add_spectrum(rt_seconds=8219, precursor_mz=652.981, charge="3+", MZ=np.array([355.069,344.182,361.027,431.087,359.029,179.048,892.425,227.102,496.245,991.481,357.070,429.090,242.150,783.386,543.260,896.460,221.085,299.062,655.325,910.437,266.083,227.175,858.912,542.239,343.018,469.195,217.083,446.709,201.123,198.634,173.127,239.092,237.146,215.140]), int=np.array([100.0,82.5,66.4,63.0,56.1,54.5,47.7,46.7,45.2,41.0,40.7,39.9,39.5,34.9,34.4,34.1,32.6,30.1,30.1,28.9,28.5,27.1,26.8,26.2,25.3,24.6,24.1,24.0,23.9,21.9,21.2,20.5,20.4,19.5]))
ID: TDDPLLQLLQGSPANQSC[+57.0215] (prob. 90%)
Modified residues: carbamidomethylation on C18
Theoretical neutral mass: 1955.9259 Da
Intensity explained: 18%
Cleavages seen: 7 of 17
Protein: m7GpppX diphosphatase (Dcps, G3HFJ1)
Species: Cricetulus griseus
Order not shown by the fragments: T1-D2, D3-L5, L9-Q16
Annotation: 179.048 y1; 217.083 b2; 266.083 y2; 542.239 b5; 655.325 b6; 783.386 b7; 896.460 b8

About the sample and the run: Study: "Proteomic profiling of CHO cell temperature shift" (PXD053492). The sample was sourced from Cricetulus griseus. The proteins had been digested by trypsin. Peptides were fragmented with HCD and the spectra were recorded on Orbitrap Eclipse.